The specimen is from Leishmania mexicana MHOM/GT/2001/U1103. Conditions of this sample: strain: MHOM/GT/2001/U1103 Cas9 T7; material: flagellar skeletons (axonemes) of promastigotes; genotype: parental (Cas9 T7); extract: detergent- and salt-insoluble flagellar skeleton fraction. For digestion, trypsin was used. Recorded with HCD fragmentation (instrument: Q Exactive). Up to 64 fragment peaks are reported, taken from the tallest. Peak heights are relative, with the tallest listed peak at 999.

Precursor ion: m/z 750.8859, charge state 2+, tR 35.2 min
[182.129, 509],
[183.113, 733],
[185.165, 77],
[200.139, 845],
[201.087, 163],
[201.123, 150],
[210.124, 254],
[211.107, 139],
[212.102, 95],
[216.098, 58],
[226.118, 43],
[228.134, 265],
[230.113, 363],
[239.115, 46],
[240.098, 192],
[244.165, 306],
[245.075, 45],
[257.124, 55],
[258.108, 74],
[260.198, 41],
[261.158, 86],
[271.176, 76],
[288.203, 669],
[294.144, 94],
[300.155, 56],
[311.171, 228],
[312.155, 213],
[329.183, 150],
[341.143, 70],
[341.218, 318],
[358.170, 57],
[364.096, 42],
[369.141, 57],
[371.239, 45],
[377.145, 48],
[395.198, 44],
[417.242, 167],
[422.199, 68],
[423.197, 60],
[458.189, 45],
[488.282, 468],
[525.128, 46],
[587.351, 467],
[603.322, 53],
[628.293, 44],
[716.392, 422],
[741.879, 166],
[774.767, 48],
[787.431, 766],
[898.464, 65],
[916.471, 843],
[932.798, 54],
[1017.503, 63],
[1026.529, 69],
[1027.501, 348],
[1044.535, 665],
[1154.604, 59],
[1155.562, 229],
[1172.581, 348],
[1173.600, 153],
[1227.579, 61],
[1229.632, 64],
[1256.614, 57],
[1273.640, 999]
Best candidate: QVTQQEAEVAELR
Conf.: 99%
Mods: none
Elemental formula: C62H105N19O24
Precursor error: -0.5 ppm
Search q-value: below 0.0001
Species: Leishmania mexicana
Order not fixed by the main ion series: Q1-V2, L12-R13
Ions assigned: VT-18 internal = 183.113 | a2 = 200.139 | EA internal = 201.087 | VT internal = 201.123 | b2-18 = 210.124 | b2-17 = 211.107 | TQ-18 internal = 212.102 | b2 = 228.134 | TQ internal = 230.113 | QE-18 internal = 240.098 | QQ internal = 257.124 | QE internal = 258.108 | y2-17 = 271.176 | y2 = 288.203 | AEV internal = 300.155 | b3-18 = 311.171 | b3-17 = 312.155 | b3 = 329.183 | TQQ internal = 358.170 | y3 = 417.242 | QEAE internal = 458.189 | y4 = 488.282 | y5 = 587.351 | y6 = 716.392 | precursor-18(2+) = 741.879 | y7 = 787.431 | y8-18 = 898.464 | y8 = 916.471 | y9-18 = 1026.529 | y9-17 = 1027.501 | y9 = 1044.535 | y10-17 = 1155.562 | y10 = 1172.581 | y11-17 = 1256.614 | y11 = 1273.640